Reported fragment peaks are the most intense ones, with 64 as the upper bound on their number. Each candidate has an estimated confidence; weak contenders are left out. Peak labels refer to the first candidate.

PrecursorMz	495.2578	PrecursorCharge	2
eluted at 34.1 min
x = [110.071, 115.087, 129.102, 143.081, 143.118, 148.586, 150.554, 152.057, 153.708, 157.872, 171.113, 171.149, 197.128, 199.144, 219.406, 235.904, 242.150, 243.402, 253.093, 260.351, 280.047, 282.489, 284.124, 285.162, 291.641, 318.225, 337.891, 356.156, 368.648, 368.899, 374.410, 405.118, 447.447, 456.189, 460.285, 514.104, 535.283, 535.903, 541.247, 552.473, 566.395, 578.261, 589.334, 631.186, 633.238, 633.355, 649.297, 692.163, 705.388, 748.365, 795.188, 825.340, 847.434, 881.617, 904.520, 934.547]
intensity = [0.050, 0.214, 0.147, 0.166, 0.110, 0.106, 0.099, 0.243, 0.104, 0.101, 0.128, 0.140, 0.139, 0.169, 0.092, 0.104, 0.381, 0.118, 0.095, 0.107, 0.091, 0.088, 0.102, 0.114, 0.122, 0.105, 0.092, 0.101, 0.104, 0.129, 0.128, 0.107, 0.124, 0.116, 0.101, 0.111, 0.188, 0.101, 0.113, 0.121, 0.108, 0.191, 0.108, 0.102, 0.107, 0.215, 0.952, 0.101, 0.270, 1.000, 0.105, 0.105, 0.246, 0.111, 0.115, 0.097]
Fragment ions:
578.261: y5
649.297: y6 +A
748.365: y7 +V
847.434: y8 +V
143.081: b2 +AA
242.150: b3 +V
129.102: y1-H2O
115.087: a2
Best match: AAVVADNMAK
Confidence: high
Lower-ranked matches: none
Formula: C41H72N12O14S | Calculated monoisotopic mass: 988.5012 Da | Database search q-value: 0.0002 | Protein match: Elongation factor 3 (CHLRE_04g222700v5, A8ISZ1) | Taxon: Chlamydomonas reinhardtii | Neutral mass: 988.501 Da

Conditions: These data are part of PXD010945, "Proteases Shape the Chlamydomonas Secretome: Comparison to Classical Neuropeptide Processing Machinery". Material from Chlamydomonas reinhardtii was analysed. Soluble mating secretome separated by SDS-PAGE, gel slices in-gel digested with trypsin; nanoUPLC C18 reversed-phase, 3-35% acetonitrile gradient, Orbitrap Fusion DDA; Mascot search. Conditions of this sample: material: soluble secretome of mating gametes; extract: SDS-PAGE gel slice, tryptic digest. The protease used was trypsin. Instrument | Orbitrap Fusion.